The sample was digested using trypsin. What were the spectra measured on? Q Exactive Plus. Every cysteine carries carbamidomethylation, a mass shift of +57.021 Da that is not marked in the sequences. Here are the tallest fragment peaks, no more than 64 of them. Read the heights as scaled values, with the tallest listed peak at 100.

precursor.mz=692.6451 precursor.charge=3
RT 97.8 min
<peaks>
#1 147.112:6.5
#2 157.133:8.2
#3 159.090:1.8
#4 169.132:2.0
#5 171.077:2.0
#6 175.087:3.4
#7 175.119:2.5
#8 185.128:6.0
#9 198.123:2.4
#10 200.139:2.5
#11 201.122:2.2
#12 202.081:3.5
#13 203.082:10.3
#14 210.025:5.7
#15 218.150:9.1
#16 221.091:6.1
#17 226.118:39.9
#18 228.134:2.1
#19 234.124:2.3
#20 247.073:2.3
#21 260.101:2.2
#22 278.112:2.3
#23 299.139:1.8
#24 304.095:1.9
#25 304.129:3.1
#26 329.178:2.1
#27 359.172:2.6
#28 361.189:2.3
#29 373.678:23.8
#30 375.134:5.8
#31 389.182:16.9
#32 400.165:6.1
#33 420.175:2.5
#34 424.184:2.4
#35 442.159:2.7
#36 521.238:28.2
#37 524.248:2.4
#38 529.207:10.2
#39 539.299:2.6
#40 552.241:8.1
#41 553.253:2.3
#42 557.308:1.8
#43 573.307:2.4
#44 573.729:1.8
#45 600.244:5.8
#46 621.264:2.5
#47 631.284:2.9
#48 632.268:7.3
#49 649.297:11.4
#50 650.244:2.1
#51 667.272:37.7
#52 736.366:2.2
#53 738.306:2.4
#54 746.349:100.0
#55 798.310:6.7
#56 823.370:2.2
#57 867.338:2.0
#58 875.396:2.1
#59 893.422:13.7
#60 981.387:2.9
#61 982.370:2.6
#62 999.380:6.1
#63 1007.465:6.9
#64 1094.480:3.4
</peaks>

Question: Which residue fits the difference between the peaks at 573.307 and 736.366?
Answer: They sit 163.059 apart, and that matches tyrosine (Y) (residue mass 163.063).

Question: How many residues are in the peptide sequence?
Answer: 17 residues.

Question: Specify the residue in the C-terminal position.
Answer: Lysine (K)

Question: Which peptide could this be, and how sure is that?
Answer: IAPQYYDMSNFPQCE[Methyl]AK
How sure: 0.90

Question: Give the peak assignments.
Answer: 147.112 -> y1, 157.133 -> a2, 185.128 -> b2, 198.123 -> int. PQ-28, 200.139 -> y2-18, 201.122 -> y2-17, 202.081 -> int. SN, 218.150 -> y2, 226.118 -> int. PQ, 247.073 -> int. DM, 304.095 -> int. CE[Methyl], 359.172 -> int. NFP, 373.678 -> y6^2+, 375.134 -> int. CE[Methyl]A, 389.182 -> int. PQY, 442.159 -> int. YYD, 521.238 -> y4, 529.207 -> int. PQCE[Methyl], 552.241 -> int. PQYY, 573.307 -> b5, 600.244 -> int. PQCE[Methyl]A, 631.284 -> y5-18, 632.268 -> y5-17, 649.297 -> y5, 667.272 -> int. PQYYD, 736.366 -> b6, 746.349 -> y6, 798.310 -> int. PQYYDM, 893.422 -> y7, 1007.465 -> y8

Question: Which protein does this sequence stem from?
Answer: ATP-dependent RNA helicase DHX15 (Dhx15, O35286), residues 761 to 777.